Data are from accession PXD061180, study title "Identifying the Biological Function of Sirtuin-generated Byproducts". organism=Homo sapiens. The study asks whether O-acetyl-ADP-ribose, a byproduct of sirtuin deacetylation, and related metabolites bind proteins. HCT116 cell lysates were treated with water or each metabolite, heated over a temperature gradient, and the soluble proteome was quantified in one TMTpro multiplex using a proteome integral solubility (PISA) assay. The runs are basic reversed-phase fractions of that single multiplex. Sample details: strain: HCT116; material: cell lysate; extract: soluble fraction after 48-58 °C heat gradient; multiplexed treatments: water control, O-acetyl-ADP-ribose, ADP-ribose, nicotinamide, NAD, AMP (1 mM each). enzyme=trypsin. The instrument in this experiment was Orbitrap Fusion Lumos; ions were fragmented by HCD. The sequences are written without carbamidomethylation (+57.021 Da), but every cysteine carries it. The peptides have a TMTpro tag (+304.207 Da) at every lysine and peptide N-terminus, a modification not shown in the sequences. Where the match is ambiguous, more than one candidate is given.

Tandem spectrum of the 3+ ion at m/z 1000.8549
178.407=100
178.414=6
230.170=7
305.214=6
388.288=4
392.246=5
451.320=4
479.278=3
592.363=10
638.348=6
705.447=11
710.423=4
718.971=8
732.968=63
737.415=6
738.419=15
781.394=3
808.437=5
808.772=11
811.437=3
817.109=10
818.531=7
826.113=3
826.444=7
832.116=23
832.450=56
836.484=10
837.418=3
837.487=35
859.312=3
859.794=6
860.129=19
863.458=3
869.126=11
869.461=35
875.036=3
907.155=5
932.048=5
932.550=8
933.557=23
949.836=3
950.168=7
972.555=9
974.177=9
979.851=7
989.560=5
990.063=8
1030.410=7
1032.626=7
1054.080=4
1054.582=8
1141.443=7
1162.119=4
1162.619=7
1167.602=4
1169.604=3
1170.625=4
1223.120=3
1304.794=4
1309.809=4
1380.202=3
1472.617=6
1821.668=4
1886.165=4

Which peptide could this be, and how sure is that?
- SSILLDVKPWDDETDM(+15.99)AQLEA (0.99)

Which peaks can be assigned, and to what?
{"305.214": "intact tag", "392.246": "b1", "479.278": "b2", "592.363": "b3", "705.447": "b4", "732.968": "b8^2", "818.531": "b5", "932.048": "b11^2", "932.550": "b11^2 M+1", "933.557": "b6", "989.560": "b12^2", "990.063": "b12^2 M+1", "1032.626": "b7", "1054.080": "b13^2", "1054.582": "b13^2 M+1", "1162.119": "b15^2", "1162.619": "b15^2 M+1", "1472.617": "y13-64"}

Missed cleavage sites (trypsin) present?
Count: 0.

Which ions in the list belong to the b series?
b1, b2, b3, b4, b5, b6, b7, b8, b11, b12, b13 and b15.